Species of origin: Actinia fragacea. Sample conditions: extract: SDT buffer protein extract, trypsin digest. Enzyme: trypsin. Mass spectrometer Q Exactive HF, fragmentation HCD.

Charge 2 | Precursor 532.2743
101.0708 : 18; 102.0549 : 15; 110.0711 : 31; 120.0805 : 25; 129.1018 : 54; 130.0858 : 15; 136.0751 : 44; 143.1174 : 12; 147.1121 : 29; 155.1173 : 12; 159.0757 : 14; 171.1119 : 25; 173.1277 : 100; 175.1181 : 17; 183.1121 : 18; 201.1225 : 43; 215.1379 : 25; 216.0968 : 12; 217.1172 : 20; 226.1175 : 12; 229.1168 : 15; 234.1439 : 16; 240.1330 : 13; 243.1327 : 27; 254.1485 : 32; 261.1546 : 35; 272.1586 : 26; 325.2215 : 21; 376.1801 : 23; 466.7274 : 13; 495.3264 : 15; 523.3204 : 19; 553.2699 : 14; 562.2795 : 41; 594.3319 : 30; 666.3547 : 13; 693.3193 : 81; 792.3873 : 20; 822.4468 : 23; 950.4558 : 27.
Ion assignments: 147.1121 y1 +K, 261.1546 y2 +N, 376.1801 y3 +D, 562.2795 y5 +SV, 693.3193 y6 +M, 792.3873 y7 +V, 950.4558 y9 +GT, 171.1119 b2 +LG, 272.1586 b3 +T, 129.1018 y1-H2O, 130.0858 y1-NH3, 466.7274 y9-H2O²⁺, 254.1485 b3-H2O, 143.1174 a2
Best candidate: LGTVMSVDNK
Assignment confidence: firm, 99%
Mods: none
Error: -3.7 ppm
Intensity explained: 41%
Cleavages seen: 8 of 9
Protein: Uncharacterized protein LOC116303199 (LOC116303199, A0A6P8IQL5)